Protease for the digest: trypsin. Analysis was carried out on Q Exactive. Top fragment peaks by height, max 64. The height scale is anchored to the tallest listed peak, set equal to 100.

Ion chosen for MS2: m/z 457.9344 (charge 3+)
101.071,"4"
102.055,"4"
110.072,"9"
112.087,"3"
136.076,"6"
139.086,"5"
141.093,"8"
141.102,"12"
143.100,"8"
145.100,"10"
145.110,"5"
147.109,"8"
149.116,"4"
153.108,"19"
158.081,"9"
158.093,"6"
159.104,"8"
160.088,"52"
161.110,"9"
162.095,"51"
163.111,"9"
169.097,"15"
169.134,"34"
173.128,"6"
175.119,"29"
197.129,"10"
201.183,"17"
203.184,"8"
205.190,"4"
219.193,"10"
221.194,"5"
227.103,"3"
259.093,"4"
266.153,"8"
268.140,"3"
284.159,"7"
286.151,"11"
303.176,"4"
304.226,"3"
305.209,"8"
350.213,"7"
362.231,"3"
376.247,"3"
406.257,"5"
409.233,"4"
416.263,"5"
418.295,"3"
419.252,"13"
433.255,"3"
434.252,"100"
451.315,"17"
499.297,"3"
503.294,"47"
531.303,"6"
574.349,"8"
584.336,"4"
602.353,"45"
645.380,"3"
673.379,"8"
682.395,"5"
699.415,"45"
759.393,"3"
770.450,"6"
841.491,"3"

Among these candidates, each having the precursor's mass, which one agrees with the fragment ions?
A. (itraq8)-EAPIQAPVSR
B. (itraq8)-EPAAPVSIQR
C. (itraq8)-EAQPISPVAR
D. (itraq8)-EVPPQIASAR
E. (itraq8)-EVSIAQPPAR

Answer B: (itraq8)-EPAAPVSIQR.

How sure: 0.99
Peak assignments: 434.252 b1, 503.294 y4, 602.353 b3, 699.415 y6, 169.134 int(PV-CO), 175.119 y1, 169.097 int(PA), 141.102 int(PA-CO), 286.151 y2-NH3, 197.129 int(PV), 266.153 int(PVS-H2O), 673.379 b4, 574.349 a3, 350.213 y6++, 284.159 int(PVS), 531.303 b2, 770.450 b5, 158.093 y1-NH3, 406.257 a1, 682.395 y6-NH3, 416.263 y3, 101.071 imm. Q, 584.336 b3-H2O, 303.176 y2, 102.055 imm. E, 112.087 imm. R-NH3, 841.491 y8